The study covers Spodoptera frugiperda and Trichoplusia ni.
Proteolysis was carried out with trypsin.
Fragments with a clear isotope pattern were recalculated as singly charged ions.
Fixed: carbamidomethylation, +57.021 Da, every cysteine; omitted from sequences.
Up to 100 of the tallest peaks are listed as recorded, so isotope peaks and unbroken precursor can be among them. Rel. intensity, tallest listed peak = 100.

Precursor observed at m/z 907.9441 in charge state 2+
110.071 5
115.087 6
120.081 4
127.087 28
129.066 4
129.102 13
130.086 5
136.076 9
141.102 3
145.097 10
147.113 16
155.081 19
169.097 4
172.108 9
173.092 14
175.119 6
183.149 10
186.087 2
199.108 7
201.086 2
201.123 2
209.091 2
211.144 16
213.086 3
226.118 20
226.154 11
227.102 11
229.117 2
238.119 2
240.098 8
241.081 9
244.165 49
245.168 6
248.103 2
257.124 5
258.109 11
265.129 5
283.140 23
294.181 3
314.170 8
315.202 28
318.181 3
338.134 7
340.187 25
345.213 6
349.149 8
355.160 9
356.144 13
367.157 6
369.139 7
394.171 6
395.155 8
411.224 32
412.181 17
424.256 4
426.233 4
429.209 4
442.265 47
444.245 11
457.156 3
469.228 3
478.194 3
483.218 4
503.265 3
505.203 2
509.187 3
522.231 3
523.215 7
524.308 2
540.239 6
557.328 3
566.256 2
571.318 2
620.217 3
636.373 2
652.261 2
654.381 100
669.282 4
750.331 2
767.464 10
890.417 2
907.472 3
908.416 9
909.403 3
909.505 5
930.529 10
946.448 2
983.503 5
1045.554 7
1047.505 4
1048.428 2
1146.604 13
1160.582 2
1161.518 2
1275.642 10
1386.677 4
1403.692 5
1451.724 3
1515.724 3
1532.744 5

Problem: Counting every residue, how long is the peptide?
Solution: The peptide has 16 residues.

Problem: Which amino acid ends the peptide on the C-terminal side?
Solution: K (lysine).

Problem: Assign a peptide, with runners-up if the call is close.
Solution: GPQEQETDYIPLEAPK, probability 99%

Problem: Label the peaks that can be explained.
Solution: 127.09 a2; 129.10 y1-H2O; 130.09 y1-NH3; 136.08 imm(Y); 141.10 internal AP-CO; 147.11 y1; 155.08 b2; 169.10 internal AP; 173.09 internal EA-CO; 183.15 internal IP-CO; 201.09 internal EA; 211.14 internal IP; 226.12 internal PQ; 226.15 y2-H2O; 240.10 internal QE-H2O; 244.17 y2; 245.17 y2 isotope; 258.11 internal QE; 265.13 b3-H2O; 283.14 b3; 314.17 internal LEA; 315.20 y3; 340.19 internal PLE; 355.16 internal PQE; 394.17 b4-H2O; 395.16 b4-NH3; 411.22 internal PLEA; 412.18 b4; 426.23 y4-H2O; 444.25 y4; 483.22 internal PQEQ; 509.19 internal ETDY; 522.23 b5-H2O; 523.22 b5-NH3; 540.24 b5; 557.33 y5; 636.37 y6-H2O; 652.26 b6-NH3; 654.38 y6; 669.28 b6; 767.46 y7; 930.53 y8; 1045.55 y9; 1048.43 b9; 1146.60 y10; 1275.64 y11; 1386.68 y12-NH3; 1403.69 y12; 1515.72 y13-NH3; 1532.74 y13

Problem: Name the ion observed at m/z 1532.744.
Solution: The ion y13 gives the peak at m/z 1532.744; it corresponds to the last 13 residues (EQETDYIPLEAPK), charge 1+.

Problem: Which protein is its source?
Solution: SFRICE_014205 (SFRICE_014205, A0A2H1VMP9, Spodoptera frugiperda), residues 464 to 479 (not unique: other genes encoding it, 1).